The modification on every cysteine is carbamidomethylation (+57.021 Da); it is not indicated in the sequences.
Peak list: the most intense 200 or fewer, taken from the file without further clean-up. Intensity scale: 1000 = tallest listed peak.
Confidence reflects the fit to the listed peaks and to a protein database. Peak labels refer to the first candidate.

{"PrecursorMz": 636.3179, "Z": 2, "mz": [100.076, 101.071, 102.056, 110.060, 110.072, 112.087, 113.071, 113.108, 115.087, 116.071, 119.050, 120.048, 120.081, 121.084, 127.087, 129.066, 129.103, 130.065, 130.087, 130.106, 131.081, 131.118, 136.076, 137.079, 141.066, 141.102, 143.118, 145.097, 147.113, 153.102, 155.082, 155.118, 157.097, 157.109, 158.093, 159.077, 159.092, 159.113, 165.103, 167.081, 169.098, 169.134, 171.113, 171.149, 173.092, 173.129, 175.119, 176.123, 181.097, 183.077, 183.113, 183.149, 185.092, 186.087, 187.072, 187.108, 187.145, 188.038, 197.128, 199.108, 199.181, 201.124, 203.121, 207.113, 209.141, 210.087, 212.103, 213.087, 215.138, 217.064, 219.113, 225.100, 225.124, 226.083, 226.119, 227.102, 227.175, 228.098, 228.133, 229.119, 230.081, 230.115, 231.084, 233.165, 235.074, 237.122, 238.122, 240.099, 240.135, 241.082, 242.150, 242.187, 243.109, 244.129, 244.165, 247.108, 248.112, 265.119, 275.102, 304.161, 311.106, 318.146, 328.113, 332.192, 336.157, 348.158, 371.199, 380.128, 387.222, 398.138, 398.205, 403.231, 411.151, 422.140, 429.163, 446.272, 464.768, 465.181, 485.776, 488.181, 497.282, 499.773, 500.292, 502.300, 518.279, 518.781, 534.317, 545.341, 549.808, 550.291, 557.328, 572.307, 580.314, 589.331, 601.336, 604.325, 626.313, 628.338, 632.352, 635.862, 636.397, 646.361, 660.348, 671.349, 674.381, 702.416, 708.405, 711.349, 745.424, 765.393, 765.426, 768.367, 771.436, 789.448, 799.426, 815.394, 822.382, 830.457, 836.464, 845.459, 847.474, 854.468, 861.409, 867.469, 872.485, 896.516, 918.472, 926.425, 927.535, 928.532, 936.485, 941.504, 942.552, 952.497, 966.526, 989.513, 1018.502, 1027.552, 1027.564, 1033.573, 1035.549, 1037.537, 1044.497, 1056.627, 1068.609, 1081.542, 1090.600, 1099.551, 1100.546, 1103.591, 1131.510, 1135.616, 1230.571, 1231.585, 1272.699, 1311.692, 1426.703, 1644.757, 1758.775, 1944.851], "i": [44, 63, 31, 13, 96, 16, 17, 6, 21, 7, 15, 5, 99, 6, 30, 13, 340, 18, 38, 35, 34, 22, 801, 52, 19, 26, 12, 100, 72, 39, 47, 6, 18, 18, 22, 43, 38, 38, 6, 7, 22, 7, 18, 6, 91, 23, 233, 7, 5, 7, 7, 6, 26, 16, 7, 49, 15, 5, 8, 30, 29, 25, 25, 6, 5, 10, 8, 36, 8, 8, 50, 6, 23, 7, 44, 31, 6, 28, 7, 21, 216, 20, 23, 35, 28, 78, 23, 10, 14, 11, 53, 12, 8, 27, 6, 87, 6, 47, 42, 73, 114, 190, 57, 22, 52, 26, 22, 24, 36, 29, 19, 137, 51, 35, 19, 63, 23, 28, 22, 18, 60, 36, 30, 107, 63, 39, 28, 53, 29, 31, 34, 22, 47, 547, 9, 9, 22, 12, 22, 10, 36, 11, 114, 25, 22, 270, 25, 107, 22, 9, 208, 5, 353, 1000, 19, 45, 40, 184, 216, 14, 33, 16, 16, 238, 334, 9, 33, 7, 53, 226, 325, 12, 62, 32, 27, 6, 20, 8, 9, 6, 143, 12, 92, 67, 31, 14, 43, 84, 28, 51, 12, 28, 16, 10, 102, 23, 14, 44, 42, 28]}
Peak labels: 175.119 y1 +R, 304.161 y2 +E, 403.231 y3 +V, 502.300 y4 +V, 589.331 y5 +S, 702.416 y6 +L, 789.448 y7 +S, 936.485 y8 +M[+15.9949], 1099.551 y9 +Y, 173.092 b2 +AT, 336.157 b3 +Y, 157.109 y1-H2O, 158.093 y1-NH3, 572.307 y5-NH3, 771.436 y7-H2O, 872.485 y8-CH4SO, 918.472 y8-H2O, 1035.549 y9-CH4SO, 1081.542 y9-H2O, 155.082 b2-H2O, 318.146 b3-H2O, 465.181 b4-H2O, 145.097 a2, 604.325 precursor-CH4SO++, 159.113 internal-SV-CO, 169.098 internal-SV-H2O, 173.129 internal-SL-CO, 183.113 internal-SL-H2O, 187.108 internal-SV, 201.124 internal-SL, 217.064 internal-M[+15.9949]S-H2O, 229.119 internal-VE, 235.074 internal-M[+15.9949]S, 237.122 internal-TY-CO, 247.108 internal-TY-H2O, 265.119 internal-TY, 311.106 internal-YM[+15.9949], 348.158 internal-M[+15.9949]SL, 380.128 internal-YM[+15.9949]S-H2O, 387.222 internal-SLSV, 398.138 internal-YM[+15.9949]S, 102.056 immonium E, 112.087 immonium R-NH3, 136.076 immonium Y, 137.079 immonium Y isotope, 176.123 y1 isotope, 248.112 internal-TY-H2O isotope, 1100.546 y9 isotope
Best hit: ATYM[+15.9949]SLSVVER
Estimated probability: 0.99
Theoretical neutral mass: 1270.6227 Da | Mass error: -1.2 ppm | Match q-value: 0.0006 | Precursor neutral mass: 1270.621 Da

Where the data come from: Species: Trypanosoma brucei. Recorded for this sample: material: cells; time: bloodstream form. Digestion: trypsin. The spectra were recorded on Q Exactive. Fragment peaks have been charge-reduced to 1+ wherever their charge could be determined.